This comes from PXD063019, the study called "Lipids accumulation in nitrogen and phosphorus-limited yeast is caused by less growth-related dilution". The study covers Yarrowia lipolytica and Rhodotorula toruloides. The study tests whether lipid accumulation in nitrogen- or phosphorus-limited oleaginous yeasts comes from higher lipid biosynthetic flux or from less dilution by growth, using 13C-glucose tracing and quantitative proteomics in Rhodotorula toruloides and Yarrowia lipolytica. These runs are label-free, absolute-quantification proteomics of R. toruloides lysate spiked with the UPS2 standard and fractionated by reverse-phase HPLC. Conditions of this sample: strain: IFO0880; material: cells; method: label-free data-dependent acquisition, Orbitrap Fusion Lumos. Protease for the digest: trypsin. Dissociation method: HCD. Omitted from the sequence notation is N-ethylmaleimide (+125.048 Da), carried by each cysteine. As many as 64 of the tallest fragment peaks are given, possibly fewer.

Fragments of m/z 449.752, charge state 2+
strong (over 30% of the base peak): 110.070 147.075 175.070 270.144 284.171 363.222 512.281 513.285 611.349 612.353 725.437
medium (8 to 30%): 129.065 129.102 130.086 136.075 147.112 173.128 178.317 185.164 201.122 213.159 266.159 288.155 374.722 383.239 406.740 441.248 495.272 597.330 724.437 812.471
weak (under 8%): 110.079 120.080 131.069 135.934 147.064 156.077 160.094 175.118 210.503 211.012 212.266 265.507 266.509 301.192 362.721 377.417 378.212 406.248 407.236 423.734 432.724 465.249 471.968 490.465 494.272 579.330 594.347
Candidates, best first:
1) SSLVEVHK - 99%
Modified residues: none; Monoisotopic mass: 897.4920 Da; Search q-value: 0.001; Observed mass: 897.489 Da; Specificity: one end was not made by the enzyme
Peak assignments: b3-H2O at 270.144, y5 at 611.349, a2 at 147.075, b2 at 175.070, y2 at 284.171, y4 at 512.281, imm H at 110.070, y1 at 147.112, internal-SL-CO at 173.128, y3 at 383.239, internal-LV-CO at 185.164, b3 at 288.155, y6 at 724.437, y1-NH3 at 130.086, y1-H2O at 129.102, b6-H2O at 597.330, y2-H2O at 266.159, internal-LV at 213.159, internal-SL at 201.122, y6++ at 362.721, y4-H2O at 494.272